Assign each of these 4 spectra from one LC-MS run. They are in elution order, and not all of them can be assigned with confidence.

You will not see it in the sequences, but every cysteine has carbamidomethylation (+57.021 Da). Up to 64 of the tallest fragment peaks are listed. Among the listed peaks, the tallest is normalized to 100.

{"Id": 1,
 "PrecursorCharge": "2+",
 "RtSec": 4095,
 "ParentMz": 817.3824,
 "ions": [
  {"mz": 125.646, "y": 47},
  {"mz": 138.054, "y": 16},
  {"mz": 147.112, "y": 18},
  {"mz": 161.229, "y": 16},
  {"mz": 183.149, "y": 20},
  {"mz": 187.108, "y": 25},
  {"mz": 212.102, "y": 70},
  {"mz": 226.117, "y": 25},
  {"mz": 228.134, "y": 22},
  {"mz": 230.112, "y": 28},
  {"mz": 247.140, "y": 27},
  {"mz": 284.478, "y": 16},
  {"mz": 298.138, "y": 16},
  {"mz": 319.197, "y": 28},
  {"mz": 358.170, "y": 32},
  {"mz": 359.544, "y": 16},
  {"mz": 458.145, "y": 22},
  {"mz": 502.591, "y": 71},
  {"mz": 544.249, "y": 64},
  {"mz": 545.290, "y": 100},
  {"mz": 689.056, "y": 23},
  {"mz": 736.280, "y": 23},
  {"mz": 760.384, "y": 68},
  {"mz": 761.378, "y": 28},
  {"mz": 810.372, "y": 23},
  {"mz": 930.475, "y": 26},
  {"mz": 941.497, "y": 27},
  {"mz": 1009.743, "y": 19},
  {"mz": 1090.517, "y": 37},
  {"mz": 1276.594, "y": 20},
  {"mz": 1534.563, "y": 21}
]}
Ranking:
1. (carb)-SVQWCAVSQPEATK, strong, 90%
Identified fragments:
mz,ion
147.112,y1
187.108,internal-VS
212.102,b2-H2O
226.117,internal-QP
228.134,internal-VQ
230.112,b2
298.138,internal-PEA
319.197,y3
358.170,b3
544.249,b4
545.290,y5
760.384,y7
930.475,y9
1090.517,y10
1276.594,y11

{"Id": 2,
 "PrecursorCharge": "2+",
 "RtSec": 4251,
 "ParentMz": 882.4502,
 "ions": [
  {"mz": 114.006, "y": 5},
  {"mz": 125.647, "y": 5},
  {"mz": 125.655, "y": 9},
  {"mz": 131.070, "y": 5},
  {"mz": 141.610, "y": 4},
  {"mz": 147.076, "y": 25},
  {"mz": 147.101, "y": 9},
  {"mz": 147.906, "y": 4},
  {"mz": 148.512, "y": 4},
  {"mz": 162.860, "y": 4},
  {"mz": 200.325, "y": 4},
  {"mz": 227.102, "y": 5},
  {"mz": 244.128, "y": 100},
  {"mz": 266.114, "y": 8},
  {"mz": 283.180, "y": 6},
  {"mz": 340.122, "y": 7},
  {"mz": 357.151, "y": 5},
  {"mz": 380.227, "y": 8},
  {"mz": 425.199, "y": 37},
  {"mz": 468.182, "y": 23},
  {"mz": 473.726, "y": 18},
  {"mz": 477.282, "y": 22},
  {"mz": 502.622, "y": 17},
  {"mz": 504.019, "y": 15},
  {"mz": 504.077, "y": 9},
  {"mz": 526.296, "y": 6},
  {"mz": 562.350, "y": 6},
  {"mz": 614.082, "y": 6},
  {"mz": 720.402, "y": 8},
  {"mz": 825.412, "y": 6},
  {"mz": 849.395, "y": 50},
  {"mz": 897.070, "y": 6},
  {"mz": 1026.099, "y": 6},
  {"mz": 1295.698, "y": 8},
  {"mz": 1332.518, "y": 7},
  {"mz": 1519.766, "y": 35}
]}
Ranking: unknown

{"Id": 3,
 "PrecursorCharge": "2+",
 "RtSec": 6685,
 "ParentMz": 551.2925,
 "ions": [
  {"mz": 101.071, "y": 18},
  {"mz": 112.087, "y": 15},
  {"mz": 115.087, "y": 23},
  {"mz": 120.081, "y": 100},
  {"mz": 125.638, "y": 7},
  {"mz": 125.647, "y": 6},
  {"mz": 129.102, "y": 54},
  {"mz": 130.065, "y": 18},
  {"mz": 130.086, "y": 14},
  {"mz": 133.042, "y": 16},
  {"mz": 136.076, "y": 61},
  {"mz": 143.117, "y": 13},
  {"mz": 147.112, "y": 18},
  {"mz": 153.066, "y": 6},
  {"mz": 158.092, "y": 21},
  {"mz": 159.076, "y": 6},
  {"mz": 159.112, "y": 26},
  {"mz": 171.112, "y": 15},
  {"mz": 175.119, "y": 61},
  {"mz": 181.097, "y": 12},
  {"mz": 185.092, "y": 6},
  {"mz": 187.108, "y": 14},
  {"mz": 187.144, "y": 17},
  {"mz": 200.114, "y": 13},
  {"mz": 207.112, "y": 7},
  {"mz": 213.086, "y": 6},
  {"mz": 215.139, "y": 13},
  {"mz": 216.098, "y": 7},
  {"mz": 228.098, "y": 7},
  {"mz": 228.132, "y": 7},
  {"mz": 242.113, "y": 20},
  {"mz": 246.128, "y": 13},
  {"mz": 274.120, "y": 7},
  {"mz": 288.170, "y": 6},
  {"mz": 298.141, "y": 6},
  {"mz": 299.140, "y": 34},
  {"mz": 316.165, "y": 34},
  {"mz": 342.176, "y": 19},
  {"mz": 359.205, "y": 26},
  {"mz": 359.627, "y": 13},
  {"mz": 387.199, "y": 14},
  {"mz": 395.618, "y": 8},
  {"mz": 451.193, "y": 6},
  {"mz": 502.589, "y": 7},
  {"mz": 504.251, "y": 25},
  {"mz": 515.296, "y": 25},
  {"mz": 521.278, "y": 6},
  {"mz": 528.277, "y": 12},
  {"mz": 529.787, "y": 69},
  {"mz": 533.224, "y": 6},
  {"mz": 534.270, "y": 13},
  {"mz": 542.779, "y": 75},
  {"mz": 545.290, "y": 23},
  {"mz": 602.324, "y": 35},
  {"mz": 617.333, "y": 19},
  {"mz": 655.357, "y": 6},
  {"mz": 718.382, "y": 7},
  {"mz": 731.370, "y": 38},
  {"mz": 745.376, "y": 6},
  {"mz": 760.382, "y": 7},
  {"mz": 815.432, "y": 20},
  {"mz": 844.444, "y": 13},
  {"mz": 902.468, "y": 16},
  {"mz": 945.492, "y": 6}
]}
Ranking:
1. (carb)-RSPTLGASNR, strong, 85%
Identified fragments:
mz,ion
112.087,immonium R-NH3
158.092,y1-NH3
175.119,y1
200.114,b1
216.098,internal-GAS
504.251,y5
542.779,parent-NH3^2
617.333,y6
655.357,b6
718.382,y7
815.432,y8
902.468,y9

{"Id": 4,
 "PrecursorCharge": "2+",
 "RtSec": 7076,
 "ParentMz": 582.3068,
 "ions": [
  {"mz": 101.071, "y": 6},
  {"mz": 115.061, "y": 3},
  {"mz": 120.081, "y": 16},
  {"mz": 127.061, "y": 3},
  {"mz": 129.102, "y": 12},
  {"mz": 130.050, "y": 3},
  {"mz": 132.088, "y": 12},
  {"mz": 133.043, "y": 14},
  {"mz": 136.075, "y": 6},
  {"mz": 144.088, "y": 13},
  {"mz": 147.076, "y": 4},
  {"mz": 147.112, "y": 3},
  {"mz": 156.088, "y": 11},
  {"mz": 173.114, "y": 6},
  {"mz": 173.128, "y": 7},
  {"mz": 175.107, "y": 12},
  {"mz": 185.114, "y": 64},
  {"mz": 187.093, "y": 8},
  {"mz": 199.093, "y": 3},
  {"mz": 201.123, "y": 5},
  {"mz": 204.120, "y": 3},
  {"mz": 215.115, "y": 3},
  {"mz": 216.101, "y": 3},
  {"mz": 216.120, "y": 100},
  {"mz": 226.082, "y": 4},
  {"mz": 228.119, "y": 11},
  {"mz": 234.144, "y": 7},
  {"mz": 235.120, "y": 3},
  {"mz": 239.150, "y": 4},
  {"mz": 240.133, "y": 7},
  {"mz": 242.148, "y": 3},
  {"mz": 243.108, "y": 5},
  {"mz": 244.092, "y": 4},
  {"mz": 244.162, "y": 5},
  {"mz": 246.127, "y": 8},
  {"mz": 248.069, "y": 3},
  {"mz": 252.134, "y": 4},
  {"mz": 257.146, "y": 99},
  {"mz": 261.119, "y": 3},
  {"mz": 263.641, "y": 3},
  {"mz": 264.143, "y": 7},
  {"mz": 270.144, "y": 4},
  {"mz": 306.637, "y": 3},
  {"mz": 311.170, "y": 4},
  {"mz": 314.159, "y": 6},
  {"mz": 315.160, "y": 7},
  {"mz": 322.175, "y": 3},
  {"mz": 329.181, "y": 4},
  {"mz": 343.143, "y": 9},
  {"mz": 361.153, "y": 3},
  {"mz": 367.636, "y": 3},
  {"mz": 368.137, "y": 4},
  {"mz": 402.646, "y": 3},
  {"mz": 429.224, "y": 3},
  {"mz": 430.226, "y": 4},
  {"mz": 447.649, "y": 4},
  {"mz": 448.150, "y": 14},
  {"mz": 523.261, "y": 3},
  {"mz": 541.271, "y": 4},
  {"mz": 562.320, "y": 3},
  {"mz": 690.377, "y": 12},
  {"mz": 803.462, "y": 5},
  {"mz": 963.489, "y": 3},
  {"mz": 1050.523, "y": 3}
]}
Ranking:
1. LSCLGASLQKS, strong, 90%
Identified fragments:
mz,ion
101.071,immonium Q
133.043,immonium C(cam)
173.128,a2
201.123,b2
234.144,y2
343.143,b3-H2O
361.153,b3
562.320,y5
690.377,y7
803.462,y8
963.489,y9
1050.523,y10

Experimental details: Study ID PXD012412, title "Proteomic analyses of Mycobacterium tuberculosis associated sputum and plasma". Organisms in this study: Mycobacterium tuberculosis and Homo sapiens. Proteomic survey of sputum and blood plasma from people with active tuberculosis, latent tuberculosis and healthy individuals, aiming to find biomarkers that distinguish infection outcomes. Proteins digested by filter-aided sample preparation (FASP) with trypsin; shotgun LC-MS/MS on an Ultimate 3000 nano-LC coupled to a Q Exactive mass spectrometer, data-dependent acquisition. Recorded for this sample: extract: FASP tryptic digest. Cleavage enzyme: trypsin. Data were collected with HCD fragmentation on Q Exactive.